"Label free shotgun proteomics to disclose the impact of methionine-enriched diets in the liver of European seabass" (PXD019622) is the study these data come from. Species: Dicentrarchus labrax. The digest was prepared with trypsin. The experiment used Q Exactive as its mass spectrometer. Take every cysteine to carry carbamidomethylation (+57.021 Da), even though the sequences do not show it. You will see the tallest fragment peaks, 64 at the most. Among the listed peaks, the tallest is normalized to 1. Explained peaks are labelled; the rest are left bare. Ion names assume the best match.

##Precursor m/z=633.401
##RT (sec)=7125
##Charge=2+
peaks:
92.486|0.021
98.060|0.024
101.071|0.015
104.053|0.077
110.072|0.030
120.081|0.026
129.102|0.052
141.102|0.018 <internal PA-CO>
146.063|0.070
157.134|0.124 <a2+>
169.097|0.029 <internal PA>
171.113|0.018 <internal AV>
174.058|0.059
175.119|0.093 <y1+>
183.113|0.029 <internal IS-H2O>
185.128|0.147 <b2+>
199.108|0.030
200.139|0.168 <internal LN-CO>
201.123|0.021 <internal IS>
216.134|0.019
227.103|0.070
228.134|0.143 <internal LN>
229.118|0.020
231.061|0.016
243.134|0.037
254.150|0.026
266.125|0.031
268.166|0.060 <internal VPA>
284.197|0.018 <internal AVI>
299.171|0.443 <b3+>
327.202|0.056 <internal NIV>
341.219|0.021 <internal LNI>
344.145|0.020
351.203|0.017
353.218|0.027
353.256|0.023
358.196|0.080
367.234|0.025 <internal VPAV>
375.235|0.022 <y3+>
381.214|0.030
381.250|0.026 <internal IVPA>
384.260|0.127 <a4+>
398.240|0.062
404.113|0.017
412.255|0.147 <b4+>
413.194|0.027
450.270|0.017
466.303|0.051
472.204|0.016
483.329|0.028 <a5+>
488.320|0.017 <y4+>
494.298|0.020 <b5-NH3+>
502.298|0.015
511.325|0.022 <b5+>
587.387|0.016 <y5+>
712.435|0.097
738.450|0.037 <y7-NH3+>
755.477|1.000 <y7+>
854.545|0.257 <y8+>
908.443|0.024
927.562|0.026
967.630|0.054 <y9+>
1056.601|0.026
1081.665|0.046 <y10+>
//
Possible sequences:
#1 ALNIVPAVISLR (0.99)
Mods: none
Chemical formula: C58H104N16O15
Intensity explained: 73%
Protein: Collagen type VI alpha 6 chain (LOC127362986, A0A8P4G331)
Precursor neutral mass: 1264.787 Da